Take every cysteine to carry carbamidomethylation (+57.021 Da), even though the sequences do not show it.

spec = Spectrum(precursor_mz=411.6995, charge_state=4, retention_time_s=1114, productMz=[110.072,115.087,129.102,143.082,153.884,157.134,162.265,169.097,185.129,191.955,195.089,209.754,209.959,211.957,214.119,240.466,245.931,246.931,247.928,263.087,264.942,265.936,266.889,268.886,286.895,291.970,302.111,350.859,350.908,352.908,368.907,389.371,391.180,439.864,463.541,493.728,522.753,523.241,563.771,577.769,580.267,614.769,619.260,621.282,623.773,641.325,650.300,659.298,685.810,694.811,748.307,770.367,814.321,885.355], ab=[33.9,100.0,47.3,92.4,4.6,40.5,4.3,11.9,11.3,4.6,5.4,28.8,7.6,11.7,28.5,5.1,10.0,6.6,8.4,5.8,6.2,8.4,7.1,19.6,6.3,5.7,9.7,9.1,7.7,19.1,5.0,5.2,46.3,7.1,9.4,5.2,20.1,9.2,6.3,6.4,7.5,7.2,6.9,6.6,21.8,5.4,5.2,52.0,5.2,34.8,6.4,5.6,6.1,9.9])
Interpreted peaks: [(263.087, "y2"), (391.180, "y3"), (641.325, "y5"), (770.367, "y6"), (522.753, "y8 2+"), (580.267, "y9 2+"), (623.773, "y10 2+"), (659.298, "y11 2+"), (439.864, "y11 3+"), (694.811, "y12 2+"), (463.541, "y12 3+"), (185.129, "b2"), (614.769, "y10-H2O 2+"), (650.300, "y11-H2O 2+"), (685.810, "y12-H2O 2+"), (157.134, "a2"), (214.119, "int AAA"), (110.072, "immonium H")]
Assignment: IAAAASDHHEHIKDE [0.99]
Monoisotopic mass: 1642.7699 Da
Share of listed intensity explained: 40%
Residues the ladder does not order: I1-A2, H11-I12, D14-E15

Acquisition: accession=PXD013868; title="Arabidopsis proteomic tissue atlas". Organism: Arabidopsis thaliana. Recorded for this sample: strain: Columbia-0; genotype: wild type. Proteolysis: trypsin. MS instrument: Q Exactive HF | fragmentation: HCD.